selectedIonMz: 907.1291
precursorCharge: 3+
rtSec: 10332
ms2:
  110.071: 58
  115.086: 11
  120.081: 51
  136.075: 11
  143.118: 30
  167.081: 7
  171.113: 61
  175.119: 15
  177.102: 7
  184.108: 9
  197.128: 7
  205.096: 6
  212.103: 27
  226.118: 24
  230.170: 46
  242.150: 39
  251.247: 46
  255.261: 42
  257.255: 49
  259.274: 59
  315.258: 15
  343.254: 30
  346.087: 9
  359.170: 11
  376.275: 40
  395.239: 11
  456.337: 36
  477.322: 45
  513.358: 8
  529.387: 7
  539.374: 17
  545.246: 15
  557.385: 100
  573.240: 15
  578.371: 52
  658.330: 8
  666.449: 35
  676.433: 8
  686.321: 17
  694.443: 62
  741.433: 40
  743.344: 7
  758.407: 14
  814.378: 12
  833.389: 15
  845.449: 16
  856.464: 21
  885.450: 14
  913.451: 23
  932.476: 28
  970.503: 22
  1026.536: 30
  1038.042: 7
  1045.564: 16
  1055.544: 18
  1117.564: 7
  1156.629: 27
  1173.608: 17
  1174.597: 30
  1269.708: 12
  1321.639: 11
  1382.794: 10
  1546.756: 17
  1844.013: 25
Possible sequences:
  VAAVSFSNHLFPQFGFNDYTTK(tmt) - 99%
Calculated monoisotopic mass: 2718.3645 Da
Matched intensity: 39%
Cleavages seen: 13 of 21
Source protein: VWFA domain-containing protein (MGAL_10B052808, A0A8B6CB10)
Observed mass: 2718.365 Da
Stretches of unproven order: V1-A2, V4-H9, P12-F14
Explained peaks: 110.07 (imm(H)), 120.08 (imm(F)), 136.08 (imm(Y)), 143.12 (a_2), 171.11 (b_2), 230.17 (intact tag), 242.15 (b_3), 376.28 (y_1), 477.32 (y_2), 578.37 (y_3), 741.43 (y_4), 856.46 (y_5), 913.45 (b_9), 970.50 (y_6), 1026.54 (b_10), 1117.56 (y_7), 1173.61 (b_11), 1174.60 (y_8)

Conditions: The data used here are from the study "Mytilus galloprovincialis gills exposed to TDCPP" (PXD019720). The biological material was derived from Mytilus galloprovincialis. The sample: run type: fraction series; material: gills; mixed conditions: control, solvent control (acetone) and TDCPP 10 µg/L at 7 and 28 days; extract: high pH reversed-phase peptide fraction; fraction: fraction 7. Proteolysis was carried out with trypsin. Spectra from LTQ Orbitrap Elite.